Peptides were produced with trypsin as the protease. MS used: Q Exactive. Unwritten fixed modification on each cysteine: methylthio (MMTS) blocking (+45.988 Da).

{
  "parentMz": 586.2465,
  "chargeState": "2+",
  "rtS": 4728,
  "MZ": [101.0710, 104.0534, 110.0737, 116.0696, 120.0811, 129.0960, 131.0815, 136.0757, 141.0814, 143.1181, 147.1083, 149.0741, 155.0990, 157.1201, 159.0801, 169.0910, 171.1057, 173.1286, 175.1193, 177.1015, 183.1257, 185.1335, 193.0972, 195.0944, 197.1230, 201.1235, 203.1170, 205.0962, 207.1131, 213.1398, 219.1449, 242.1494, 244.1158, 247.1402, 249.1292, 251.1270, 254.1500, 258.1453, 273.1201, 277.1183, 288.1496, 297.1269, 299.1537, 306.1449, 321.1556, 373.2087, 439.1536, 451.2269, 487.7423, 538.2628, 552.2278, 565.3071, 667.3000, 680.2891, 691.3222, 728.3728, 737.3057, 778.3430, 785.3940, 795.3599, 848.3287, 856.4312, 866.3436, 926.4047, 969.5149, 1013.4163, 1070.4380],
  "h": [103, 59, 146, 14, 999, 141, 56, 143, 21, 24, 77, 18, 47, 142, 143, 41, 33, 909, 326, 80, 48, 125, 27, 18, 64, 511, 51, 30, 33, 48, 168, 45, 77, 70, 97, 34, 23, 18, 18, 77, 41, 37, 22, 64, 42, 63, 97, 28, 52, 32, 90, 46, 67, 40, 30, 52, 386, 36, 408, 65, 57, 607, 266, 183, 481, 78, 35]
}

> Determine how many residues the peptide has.
A total of 10 residues.

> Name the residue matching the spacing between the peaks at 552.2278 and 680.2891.
The step is 128.0613; glutamine (Q) has residue mass 128.0586 and matches it.

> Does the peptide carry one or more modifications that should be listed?
No, there is none to report.

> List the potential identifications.
  TGFEGQLCDR (prob. 99%)

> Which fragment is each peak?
[(101.0710, "immonium Q"), (120.0811, "immonium F"), (131.0815, "a2"), (175.1193, "y1"), (273.1201, "y2-17"), (306.1449, "b3"), (552.2278, "y4"), (680.2891, "y5"), (737.3057, "y6"), (848.3287, "y7-18"), (866.3436, "y7"), (1013.4163, "y8"), (1070.4380, "y9")]
Looks chimeric with: FVMQEEFSR/2 at m/z 586.77, with y4 538.2628, y5 667.3000, y6 795.3599, y7 926.4047